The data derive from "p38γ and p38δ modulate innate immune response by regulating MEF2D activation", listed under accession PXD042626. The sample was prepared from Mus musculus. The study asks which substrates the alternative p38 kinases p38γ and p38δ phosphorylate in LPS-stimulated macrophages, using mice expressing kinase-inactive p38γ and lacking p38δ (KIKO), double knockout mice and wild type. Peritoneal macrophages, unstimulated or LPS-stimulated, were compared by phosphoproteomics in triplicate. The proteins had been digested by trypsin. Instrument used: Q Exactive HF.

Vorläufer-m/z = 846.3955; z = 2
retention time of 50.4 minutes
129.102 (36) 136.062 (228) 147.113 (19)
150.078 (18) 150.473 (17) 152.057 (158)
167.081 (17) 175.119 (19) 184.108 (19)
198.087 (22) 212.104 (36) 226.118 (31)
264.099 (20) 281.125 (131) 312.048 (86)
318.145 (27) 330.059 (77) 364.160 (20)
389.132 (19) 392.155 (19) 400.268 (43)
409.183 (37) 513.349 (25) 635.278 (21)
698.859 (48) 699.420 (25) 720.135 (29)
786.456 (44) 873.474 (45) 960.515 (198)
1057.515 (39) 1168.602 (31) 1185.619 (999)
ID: AGS[Phospho]PNPQSSSGELPRK
Estimated probability: 99%
Mods: phosphorylation on S3
Chemical formula: C66H111N22O28P
Monoisotopic mass: 1690.7676 Da
Cleavages seen: 9 of 15
Source protein: Rho GTPase-activating protein 45 (Arhgap45, Q3TBD2)
Species: Mus musculus
Order not fixed by the main ion series: A1-S3, P4-N5, P6-Q7, G11-E12, P14-R15
Fragment matches:
147.113 → y1
400.268 → y3
513.349 → y4
699.420 → y6
786.456 → y7
873.474 → y8
960.515 → y9
1185.619 → y11
698.859 → y13 2+
129.102 → y1-H2O
1168.602 → y11-NH3
198.087 → b3-H3PO4
409.183 → b5-H3PO4
184.108 → int PN-CO
212.104 → int PN
226.118 → int PQ